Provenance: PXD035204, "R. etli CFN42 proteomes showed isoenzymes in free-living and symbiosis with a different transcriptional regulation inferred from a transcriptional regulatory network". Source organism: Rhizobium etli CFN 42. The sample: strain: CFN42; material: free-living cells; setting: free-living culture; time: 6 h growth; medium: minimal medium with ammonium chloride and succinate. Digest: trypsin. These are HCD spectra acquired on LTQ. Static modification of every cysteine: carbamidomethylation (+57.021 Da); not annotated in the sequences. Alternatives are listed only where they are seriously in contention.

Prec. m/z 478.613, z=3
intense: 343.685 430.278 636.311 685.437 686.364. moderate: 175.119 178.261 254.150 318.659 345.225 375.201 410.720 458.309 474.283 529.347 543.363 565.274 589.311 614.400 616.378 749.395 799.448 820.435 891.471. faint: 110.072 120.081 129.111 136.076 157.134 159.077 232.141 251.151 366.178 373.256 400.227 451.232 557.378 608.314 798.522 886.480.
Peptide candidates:
* HIAENALAALGVVR (0.99)
Mods: none | Calculated monoisotopic mass: 1432.8150 Da | Backbone bonds with an ion: 10 of 13 | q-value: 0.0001 | From protein: UDP-N-acetylmuramoyl-tripeptide--D-alanyl-D-alanine ligase (murF, Q2K6B7) | Residues: 281-294 | Organism: Rhizobium etli | Neutral mass: 1432.817 Da
What each peak is: [(636.311, "b6"), (430.278, "y4"), (685.437, "y7"), (614.400, "y6"), (543.363, "y5"), (565.274, "b5"), (175.119, "y1"), (749.395, "b7"), (375.201, "b7++"), (891.471, "b9"), (820.435, "b8"), (410.720, "b8++"), (318.659, "b6++"), (373.256, "y3"), (251.151, "b2"), (608.314, "a6"), (798.522, "y8"), (110.072, "immonium H"), (451.232, "b4")]
Another precursor seems to contribute: ASLPDWLR, charge 2, m/z 479.26; its peaks: b2 159.077, y3 474.283, y4 589.311, y5 686.364, y6 799.448, y7 886.480